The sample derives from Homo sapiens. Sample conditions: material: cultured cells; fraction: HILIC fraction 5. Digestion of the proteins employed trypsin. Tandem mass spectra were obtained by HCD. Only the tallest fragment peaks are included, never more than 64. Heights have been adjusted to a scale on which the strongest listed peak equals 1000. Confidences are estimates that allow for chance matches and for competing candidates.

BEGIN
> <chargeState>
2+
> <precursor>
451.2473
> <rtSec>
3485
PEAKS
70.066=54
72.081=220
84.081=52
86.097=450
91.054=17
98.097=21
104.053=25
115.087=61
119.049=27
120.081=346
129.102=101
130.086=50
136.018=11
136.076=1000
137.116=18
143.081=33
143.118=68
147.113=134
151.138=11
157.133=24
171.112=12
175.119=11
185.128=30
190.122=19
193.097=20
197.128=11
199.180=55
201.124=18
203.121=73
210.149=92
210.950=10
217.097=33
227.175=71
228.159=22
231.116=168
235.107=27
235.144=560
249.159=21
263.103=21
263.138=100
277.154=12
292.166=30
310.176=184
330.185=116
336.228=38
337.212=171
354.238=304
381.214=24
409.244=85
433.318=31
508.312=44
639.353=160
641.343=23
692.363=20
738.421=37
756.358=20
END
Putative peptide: YVMVVYK (0.99)
Mods: none
Chemical formula: C44H68N8O10S
Error: +2.4 ppm
Matched intensity: 58%
Source protein: Condensin complex subunit 3 (NCAPG, Q9BPX3)
Taxon: Homo sapiens
Precursor neutral mass: 900.480 Da
Matched peaks: imm. V at 72.081, imm. K-NH3 at 84.081, imm. M at 104.053, y1-H2O at 129.102, y1-NH3 at 130.086, imm. Y at 136.076, y1 at 147.113, int. VM-CO at 203.121, int. VM at 231.116, a2 at 235.144, b2 at 263.138, y2-H2O at 292.166, y2 at 310.176, int. VMV at 330.185, y3 at 409.244, y4 at 508.312, y5 at 639.353, y6 at 738.421